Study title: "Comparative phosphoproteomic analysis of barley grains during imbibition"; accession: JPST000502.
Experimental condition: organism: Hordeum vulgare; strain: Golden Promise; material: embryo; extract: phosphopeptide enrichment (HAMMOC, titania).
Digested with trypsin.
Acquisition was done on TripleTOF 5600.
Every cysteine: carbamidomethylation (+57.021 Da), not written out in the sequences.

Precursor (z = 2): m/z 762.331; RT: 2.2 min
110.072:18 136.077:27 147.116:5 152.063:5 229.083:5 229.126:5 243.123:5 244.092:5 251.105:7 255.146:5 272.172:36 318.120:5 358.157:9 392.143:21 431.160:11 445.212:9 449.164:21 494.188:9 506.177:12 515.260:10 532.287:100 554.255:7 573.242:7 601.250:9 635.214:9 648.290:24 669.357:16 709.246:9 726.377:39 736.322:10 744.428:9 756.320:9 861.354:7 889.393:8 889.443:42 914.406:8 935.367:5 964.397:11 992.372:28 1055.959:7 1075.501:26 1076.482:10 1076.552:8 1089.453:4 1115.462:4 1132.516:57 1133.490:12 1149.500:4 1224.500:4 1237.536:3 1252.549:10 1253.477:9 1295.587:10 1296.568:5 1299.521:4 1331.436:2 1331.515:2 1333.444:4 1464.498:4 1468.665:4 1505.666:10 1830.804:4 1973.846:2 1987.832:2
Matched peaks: 272.172: y2 +PR; 532.287: y4 +PY; 669.357: y5 +H; 726.377: y6 +G; 889.443: y7 +Y; 445.212: y7^2+; 1075.501: y9 +GE; 1132.516: y10 +G; 1295.587: y11 +Y; 648.290: y11^2+; 229.083: b2 +(ac)-AD; 392.143: b3 +Y; 449.164: b4 +G; 992.372: b9; 255.146: y2-17; 515.260: y4-17; 431.160: b4-18; 1331.515: b12-18; 244.092: int. GGE; 110.072: immonium H; 136.077: immonium Y
Candidate: (ac)-ADYGGEYGHPYPR [0.99]
Mods: acetylation on the N-terminus
Calculated monoisotopic mass: 1522.6477 Da
Matched intensity: 64%
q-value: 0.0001
Measured neutral mass: 1522.647 Da